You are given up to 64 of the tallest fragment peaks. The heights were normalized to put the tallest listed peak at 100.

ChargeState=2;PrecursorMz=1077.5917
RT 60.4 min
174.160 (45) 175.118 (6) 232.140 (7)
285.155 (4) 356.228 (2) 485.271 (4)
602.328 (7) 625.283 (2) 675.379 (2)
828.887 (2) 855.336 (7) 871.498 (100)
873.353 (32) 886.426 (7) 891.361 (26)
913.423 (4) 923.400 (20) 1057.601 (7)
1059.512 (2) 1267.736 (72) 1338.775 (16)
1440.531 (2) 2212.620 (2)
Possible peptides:
1) GLNVTN(deam)TNAPISVPVGTATLGR with an M+1 precursor [0.40]
2) GLNVTNTN(deam)APISVPVGTATLGR with an M+1 precursor [0.30]
3) GLNVTNTNAPISVPVGTATLGR with an M+2 precursor [0.20]
Measured neutral mass: 2153.169 Da (M+1 peak)
Matched peaks (first sequence):
871.498 → y9
1267.736 → y13
1338.775 → y14
1057.601 → y11
886.426 → b9
232.140 → y2
175.118 → y1
285.155 → b3
485.271 → b5
675.379 → y7

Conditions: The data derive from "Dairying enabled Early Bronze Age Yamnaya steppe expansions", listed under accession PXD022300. The sample: organism: Homo sapiens; material: dental calculus (ancient). Peptides were generated by digestion with trypsin. Note that the instrument was Q Exactive HF.